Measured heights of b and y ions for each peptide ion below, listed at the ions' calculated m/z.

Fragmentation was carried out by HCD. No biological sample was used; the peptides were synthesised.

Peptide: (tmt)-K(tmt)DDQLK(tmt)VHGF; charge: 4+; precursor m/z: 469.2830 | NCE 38
'166.086' '10' = y1
'223.108' '6' = y2
'294.218' '2' = b1++
'351.731' '12' = b2++
'360.167' '12' = y3
'408.750' '3' = y5++
'409.245' '38' = b3++
'472.632' '100' = b6+++
'473.274' '35' = b4++
'505.655' '41' = b7+++
'529.321' '1' = y7++
'529.816' '8' = b5++
'551.341' '3' = b8+++
'708.445' '3' = b6++
'817.482' '1' = b3

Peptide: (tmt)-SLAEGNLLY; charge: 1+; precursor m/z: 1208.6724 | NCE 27
'317.202' '4' = b1
'430.286' '10' = b2
'501.323' '15' = b3
'630.366' '28' = b4
'687.387' '10' = b5
'779.393' '1' = y7
'801.430' '38' = b6
'892.477' '1' = y8
'914.514' '78' = b7
'1027.599' '100' = b8

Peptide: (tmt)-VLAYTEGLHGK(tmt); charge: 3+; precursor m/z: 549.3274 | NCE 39
'285.682' '73' = y3++
'329.239' '12' = b1
'342.224' '3' = y4++
'370.734' '8' = y5++
'376.276' '17' = y1
'433.297' '100' = y2
'435.256' '2' = y6++
'442.323' '16' = b2
'485.780' '2' = y7++
'513.360' '32' = b3
'567.311' '1' = y8++
'570.356' '38' = y3
'602.830' '1' = y9++
'607.343' '3' = b9++
'659.372' '1' = y10++
'676.423' '24' = b4
'683.440' '3' = y4
'740.462' '6' = y5
'777.471' '12' = b5
'869.504' '3' = y6
'906.513' '9' = b6
'963.535' '33' = b7
'970.552' '3' = y7
'1076.619' '9' = b8
'1133.615' '1' = y8

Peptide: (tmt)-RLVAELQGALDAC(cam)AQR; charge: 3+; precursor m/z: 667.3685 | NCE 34
'175.119' '22' = y1
'193.639' '3' = b1++
'250.181' '2' = b2++
'267.626' '2' = y4++
'299.716' '3' = b3++
'303.178' '5' = y2
'335.234' '6' = b4++
'374.215' '9' = y3
'386.271' '7' = b1
'399.755' '78' = b5++
'417.200' '5' = y7++
'456.297' '39' = b6++
'520.327' '100' = b7++
'534.245' '15' = y4
'545.259' '3' = y10++
'548.837' '73' = b8++
'584.356' '68' = b9++
'598.424' '2' = b3
'605.282' '68' = y5
'640.898' '25' = b10++
'669.461' '3' = b4
'698.411' '60' = b11++
'720.309' '56' = y6
'733.930' '10' = b12++
'798.503' '20' = b5
'813.945' '5' = b13++
'833.393' '28' = y7
'849.464' '3' = b14++
'904.431' '12' = y8
'911.588' '11' = b6
'913.493' '4' = b15++
'961.452' '47' = y9
'1039.646' '5' = b7
'1089.511' '9' = y10
'1096.668' '3' = b8
'1167.705' '4' = b9
'1202.595' '4' = y11

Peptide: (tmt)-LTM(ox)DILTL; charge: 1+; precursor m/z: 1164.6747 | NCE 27
'343.254' '25' = b1
'444.302' '24' = b2
'591.337' '14' = b3
'706.364' '81' = b4
'819.448' '78' = b5
'822.428' '5' = y7
'932.532' '100' = b6
'1033.580' '58' = b7

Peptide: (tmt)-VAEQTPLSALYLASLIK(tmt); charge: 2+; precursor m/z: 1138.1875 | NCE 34
'329.239' '31' = b1
'376.276' '63' = y1
'400.276' '20' = b2
'489.360' '30' = y2
'529.318' '39' = b3
'602.444' '13' = y3
'657.377' '43' = b4
'689.476' '33' = y4
'758.425' '100' = b5
'760.513' '31' = y5
'873.597' '19' = y6
'968.561' '14' = b7
'1036.660' '26' = y7
'1055.593' '13' = b8
'1126.631' '18' = b9
'1149.745' '19' = y8
'1220.782' '12' = y9
'1239.715' '18' = b10
'1307.814' '12' = y10
'1402.778' '11' = b11
'1515.862' '9' = b12
'1517.950' '52' = y12
'1586.899' '5' = b13
'1618.998' '7' = y13
'1747.057' '6' = y14